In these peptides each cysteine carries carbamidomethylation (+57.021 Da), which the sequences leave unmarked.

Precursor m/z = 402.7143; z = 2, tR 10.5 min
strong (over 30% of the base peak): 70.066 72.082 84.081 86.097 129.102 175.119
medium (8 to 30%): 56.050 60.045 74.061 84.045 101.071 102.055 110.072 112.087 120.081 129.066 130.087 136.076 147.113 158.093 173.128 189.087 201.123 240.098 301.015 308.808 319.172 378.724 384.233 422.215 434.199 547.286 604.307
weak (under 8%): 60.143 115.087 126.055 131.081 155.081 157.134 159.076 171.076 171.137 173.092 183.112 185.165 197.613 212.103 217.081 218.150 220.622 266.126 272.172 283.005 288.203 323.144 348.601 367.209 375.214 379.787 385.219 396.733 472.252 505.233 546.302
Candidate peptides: {"VTVESNR": "fair, 70%", "anything else": "speculative, 30%"}
Observed mass: 803.414 Da
Peak assignments:
S immonium	60.05
V immonium	72.08
T immonium	74.06
E-H2O immonium	84.05
E immonium	102.06
R-NH3 immonium	112.09
y_1-NH3	158.09
a_2	173.13
y_1	175.12
b_2-H2O	183.11
b_2	201.12
y_4	505.23
y_5	604.31

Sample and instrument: The digest was prepared with trypsin. Precursor fragmentation: HCD.